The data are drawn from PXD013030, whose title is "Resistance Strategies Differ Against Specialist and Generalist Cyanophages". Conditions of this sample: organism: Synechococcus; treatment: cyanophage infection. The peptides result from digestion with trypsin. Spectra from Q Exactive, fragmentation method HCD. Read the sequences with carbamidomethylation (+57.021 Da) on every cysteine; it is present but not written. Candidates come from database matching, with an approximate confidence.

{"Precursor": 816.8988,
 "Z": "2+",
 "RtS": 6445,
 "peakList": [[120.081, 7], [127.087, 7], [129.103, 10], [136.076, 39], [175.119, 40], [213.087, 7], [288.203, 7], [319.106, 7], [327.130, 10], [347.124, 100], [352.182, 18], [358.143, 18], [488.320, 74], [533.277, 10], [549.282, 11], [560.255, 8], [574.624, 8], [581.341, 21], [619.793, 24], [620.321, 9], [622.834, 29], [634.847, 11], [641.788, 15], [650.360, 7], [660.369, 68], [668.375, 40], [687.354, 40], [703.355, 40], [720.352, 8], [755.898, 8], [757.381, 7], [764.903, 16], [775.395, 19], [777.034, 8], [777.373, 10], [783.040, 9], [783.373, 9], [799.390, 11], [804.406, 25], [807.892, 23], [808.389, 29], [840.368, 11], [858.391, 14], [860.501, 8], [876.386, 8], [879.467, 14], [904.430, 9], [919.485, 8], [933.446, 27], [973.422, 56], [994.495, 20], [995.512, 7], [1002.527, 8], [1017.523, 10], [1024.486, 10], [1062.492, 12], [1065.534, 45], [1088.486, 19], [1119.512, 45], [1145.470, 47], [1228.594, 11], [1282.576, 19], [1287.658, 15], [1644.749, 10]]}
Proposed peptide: GSDEARLEN(deam)GDISLR
ID confidence: confident, 99%
Calculated mass: 1631.7751 Da
Error: +4.9 ppm
Cleavages seen: 9 of 14
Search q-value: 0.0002
Order not shown by the fragments: G1-D3, A5-R6, G10-D11, I12-S13
What each peak is: 175.119 is y1; 288.203 is y2; 488.320 is y4; 622.834 is y11++; 660.369 is y6; 687.354 is y12++; 757.381 is y7-H2O; 775.395 is y7; 807.892 is precursor-H2O++; 808.389 is precursor-NH3++; 858.391 is b8; 904.430 is y8; 973.422 is b9; 1017.523 is y9; 1145.470 is b11